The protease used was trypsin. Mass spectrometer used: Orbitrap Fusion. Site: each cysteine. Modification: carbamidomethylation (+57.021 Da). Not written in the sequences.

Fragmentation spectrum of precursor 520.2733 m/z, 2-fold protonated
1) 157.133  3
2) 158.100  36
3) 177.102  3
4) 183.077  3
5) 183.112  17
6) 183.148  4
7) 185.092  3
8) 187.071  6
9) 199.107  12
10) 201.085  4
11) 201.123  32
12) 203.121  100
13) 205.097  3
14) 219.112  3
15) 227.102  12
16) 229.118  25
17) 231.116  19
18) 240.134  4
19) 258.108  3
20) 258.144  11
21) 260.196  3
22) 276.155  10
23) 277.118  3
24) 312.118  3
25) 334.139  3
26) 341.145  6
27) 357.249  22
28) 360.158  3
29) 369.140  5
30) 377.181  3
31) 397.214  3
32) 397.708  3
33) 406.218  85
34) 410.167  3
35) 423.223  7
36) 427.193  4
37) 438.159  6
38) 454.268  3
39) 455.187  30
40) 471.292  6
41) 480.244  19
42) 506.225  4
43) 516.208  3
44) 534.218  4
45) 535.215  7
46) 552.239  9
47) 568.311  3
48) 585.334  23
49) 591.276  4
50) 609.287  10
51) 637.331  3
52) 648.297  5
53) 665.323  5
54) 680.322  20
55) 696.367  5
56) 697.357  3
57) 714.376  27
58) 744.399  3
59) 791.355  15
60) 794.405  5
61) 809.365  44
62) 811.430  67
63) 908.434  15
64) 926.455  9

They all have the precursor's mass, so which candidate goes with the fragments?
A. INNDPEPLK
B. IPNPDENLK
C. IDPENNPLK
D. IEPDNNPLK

C, namely IDPENNPLK. Number of matched b and y ions: 3 for A, 2 for B, 9 for C and 5 for D.

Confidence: very high, 99%
Peak annotations: 406.218 = y7++ | 811.430 = y7 | 201.123 = a2 | 455.187 = PENN internal | 714.376 = y6 | 229.118 = b2 | 585.334 = y5 | 357.249 = y3 | 199.107 = PE-CO internal | 227.102 = PE internal | 926.455 = y8 | 552.239 = PENNP internal | 341.145 = PEN internal | 471.292 = y4 | 696.367 = y6-H2O | 665.323 = PENNPL internal | 794.405 = y7-NH3 | 260.196 = y2 | 397.708 = y7-NH3++ | 568.311 = y5-NH3 | 454.268 = y4-NH3 | 397.214 = y7-H2O++ | 697.357 = y6-NH3
Probable second peptide in the scan: MVEAEGFEK [z=2] - 231.116 = b2 | 276.155 = y2 | 360.158 = b3 | 423.223 = y3 | 480.244 = y4 | 609.287 = y5 | 680.322 = y6 | 809.365 = y7 | 908.434 = y8